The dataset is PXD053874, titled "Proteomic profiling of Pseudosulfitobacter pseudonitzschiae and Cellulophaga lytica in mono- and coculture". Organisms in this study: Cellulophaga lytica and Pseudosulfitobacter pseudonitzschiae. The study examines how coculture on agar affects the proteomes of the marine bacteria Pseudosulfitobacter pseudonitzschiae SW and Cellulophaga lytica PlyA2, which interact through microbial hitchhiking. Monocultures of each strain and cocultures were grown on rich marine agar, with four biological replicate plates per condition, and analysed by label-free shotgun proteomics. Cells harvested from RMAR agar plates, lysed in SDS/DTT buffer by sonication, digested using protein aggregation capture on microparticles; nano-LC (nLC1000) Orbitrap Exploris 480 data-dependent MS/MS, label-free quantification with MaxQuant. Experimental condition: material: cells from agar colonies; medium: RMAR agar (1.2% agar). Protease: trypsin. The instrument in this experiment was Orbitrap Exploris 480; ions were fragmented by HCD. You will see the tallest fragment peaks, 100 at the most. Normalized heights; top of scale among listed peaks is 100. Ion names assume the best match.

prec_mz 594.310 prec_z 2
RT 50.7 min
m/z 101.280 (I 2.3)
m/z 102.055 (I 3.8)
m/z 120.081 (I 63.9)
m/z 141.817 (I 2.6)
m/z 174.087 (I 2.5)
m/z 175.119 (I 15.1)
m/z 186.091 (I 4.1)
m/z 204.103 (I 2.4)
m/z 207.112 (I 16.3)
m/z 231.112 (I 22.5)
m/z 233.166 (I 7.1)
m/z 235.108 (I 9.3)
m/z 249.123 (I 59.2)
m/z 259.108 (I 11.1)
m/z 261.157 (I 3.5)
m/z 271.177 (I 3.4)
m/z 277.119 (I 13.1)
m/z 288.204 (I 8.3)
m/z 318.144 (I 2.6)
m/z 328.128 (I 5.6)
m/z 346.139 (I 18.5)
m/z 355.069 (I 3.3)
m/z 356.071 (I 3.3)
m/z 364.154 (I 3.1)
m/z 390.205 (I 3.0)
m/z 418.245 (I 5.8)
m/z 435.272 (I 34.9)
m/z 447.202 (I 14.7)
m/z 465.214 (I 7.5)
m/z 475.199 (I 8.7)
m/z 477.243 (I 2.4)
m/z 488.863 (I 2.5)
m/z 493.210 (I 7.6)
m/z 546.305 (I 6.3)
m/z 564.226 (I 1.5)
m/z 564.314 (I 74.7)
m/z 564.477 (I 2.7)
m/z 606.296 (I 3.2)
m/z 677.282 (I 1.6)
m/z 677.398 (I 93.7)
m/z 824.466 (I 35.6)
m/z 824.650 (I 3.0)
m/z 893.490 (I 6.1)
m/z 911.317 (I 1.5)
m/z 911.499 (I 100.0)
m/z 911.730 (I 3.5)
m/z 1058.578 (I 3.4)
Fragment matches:
102.055: a1+
120.081: immonium F
175.119: y1+
207.112: internal FS-CO
233.166: internal FL-CO
235.108: internal FS
249.123: a2+
259.108: b2-H2O+
261.157: internal FL
271.177: y2-NH3+
277.119: b2+
288.204: y2+
346.139: b3-H2O+
364.154: b3+
390.205: internal FLE
418.245: y3-NH3+
435.272: y3+
493.210: b4-H2O+
546.305: y4-H2O+
564.314: y4+
606.296: b5-H2O+
677.398: y5+
824.466: y6+
893.490: y7-H2O+
911.499: y7+
1058.578: y8+
Best hit: EFSFLEFIR (confidence 99%)
Modified residues: none; Molecular formula: C58H82N12O15; Calculated monoisotopic mass: 1186.6023 Da; Protein match: Tyrosine--tRNA ligase (tyrS, F0RE61); Location: 130-138; Species: Cellulophaga lytica; Order not shown by the fragments: none